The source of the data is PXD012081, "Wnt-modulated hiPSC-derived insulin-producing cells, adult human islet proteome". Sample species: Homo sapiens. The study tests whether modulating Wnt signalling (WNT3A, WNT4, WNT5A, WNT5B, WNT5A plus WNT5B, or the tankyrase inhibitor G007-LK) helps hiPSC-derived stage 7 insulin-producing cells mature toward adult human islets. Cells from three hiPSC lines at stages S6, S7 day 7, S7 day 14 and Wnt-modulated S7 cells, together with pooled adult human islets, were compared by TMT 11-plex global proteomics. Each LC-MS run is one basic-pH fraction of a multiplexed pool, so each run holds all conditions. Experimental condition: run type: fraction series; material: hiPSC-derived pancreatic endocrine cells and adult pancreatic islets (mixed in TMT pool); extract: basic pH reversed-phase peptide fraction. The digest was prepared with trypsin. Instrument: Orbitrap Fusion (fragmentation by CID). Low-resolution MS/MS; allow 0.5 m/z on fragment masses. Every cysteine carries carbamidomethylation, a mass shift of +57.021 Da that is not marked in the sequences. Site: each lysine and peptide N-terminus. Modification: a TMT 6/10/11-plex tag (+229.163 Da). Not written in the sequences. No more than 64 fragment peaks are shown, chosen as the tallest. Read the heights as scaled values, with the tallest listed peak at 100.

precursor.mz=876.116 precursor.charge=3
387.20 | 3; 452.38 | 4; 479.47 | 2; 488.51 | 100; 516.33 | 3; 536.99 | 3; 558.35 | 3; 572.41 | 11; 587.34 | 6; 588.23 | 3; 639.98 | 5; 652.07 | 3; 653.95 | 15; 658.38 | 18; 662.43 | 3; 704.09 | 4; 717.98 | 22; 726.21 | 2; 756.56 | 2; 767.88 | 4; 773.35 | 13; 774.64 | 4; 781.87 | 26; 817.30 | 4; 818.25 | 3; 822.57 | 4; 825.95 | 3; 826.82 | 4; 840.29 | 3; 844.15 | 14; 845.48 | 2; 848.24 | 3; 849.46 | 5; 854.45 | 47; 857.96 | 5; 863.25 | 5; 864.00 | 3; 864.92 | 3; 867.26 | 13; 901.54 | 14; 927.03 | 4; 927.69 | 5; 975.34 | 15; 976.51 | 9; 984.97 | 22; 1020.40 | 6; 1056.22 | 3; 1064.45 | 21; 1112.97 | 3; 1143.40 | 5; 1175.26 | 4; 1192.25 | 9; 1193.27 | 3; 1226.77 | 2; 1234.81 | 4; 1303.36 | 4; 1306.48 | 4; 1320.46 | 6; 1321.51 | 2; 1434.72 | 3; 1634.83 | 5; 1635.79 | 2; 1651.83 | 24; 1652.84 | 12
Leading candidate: KGESDPAYQQYQDAANNLR
Reliability: near certain, 99%
Mods: only the fixed ones
Elemental formula: C107[13C]8H178N30[15N]2O38
Residues whose order the peaks leave open: K1-D5, P6-A7, Q12-D13, N17-L18
Ion assignments:
387.20 | 3 <unknown>; 452.38 | 4 <unknown>; 479.47 | 2 <unknown>; 488.51 | 100 <b5 2+>; 516.33 | 3 <y4>; 536.99 | 3 <unknown>; 558.35 | 3 <unknown>; 572.41 | 11 <b7 2+>; 587.34 | 6 <unknown>; 588.23 | 3 <unknown>; 639.98 | 5 <unknown>; 652.07 | 3 <unknown>; 653.95 | 15 <b8 2+>; 658.38 | 18 <y6>; 662.43 | 3 <unknown>; 704.09 | 4 <unknown>; 717.98 | 22 <b9 2+>; 726.21 | 2 <unknown>; 756.56 | 2 <unknown>; 767.88 | 4 <unknown>; 773.35 | 13 <y7 or b3>; 774.64 | 4 <unknown>; 781.87 | 26 <b10 2+>; 817.30 | 4 <unknown>; 818.25 | 3 <unknown>; 822.57 | 4 <unknown>; 825.95 | 3 <unknown>; 826.82 | 4 <unknown>; 840.29 | 3 <unknown>; 844.15 | 14 <unknown>; 845.48 | 2 <unknown>; 848.24 | 3 <unknown>; 849.46 | 5 <unknown>; 854.45 | 47 <b11-H2O 2+>; 857.96 | 5 <unknown>; 863.25 | 5 <unknown>; 864.00 | 3 <unknown>; 864.92 | 3 <unknown>; 867.26 | 13 <unknown>; 901.54 | 14 <y8>; 927.03 | 4 <unknown>; 927.69 | 5 <unknown>; 975.34 | 15 <b5>; 976.51 | 9 <b5 isotope>; 984.97 | 22 <b13 2+>; 1020.40 | 6 <unknown>; 1056.22 | 3 <b15 2+>; 1064.45 | 21 <y9>; 1112.97 | 3 <b16 2+>; 1143.40 | 5 <b7>; 1175.26 | 4 <unknown>; 1192.25 | 9 <y10>; 1193.27 | 3 <y10 isotope>; 1226.77 | 2 <b18 2+>; 1234.81 | 4 <unknown>; 1303.36 | 4 <unknown>; 1306.48 | 4 <b8>; 1320.46 | 6 <y11>; 1321.51 | 2 <y11 isotope>; 1434.72 | 3 <b9>; 1634.83 | 5 <unknown>; 1635.79 | 2 <unknown>; 1651.83 | 24 <y14>; 1652.84 | 12 <y14 isotope>